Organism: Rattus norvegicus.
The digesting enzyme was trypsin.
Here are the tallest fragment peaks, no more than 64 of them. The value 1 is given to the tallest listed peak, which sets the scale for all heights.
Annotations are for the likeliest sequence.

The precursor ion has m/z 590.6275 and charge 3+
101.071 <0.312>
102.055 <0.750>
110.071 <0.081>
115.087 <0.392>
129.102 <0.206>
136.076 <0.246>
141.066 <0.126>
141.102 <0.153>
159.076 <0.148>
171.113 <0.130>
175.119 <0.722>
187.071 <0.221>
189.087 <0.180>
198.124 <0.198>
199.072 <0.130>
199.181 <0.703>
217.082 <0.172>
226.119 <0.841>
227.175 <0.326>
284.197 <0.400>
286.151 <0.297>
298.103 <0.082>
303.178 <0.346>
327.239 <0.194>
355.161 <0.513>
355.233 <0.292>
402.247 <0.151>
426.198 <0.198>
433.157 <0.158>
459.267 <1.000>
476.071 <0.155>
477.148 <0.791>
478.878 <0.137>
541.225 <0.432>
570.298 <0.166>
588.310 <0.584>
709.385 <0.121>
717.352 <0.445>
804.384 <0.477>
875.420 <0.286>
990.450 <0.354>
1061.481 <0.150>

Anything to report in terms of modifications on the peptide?
Modifications to report: none.

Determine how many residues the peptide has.
The peptide is 17 residues long.

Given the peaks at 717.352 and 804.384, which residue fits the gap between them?
Observed 87.032, residue mass 87.032, matched to serine (S).

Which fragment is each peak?
459.267 (y4), 226.119 (int(PQ)), 102.055 (immonium E), 175.119 (y1), 199.181 (a2), 588.310 (y5), 355.161 (int(PQE)), 804.384 (y7), 717.352 (y6), 541.225 (int(PQEAD)), 284.197 (b3), 990.450 (y9), 303.178 (y2), 227.175 (b2), 101.071 (immonium Q), 286.151 (y2-NH3), 355.233 (b4), 875.420 (y8), 187.071 (int(AD)), 426.198 (int(APQE)), 198.124 (int(PQ-CO)), 327.239 (a4), 189.087 (int(SE-CO)), 217.082 (int(SE)), 570.298 (y5-H2O), 402.247 (y3), 1061.481 (y10), 159.076 (int(AS)), 199.072 (int(SE-H2O)), 171.113 (int(LG)), 141.066 (int(AS-H2O)), 709.385 (b7)

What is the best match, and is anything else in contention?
{"LLGAPQEADASEEGVQR": "near certain, 99%"}

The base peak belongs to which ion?
Assignment for m/z 459.267: y4, i.e. the last 4 residues (GVQR), charge 1+.

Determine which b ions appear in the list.
b2, b3, b4 and b7.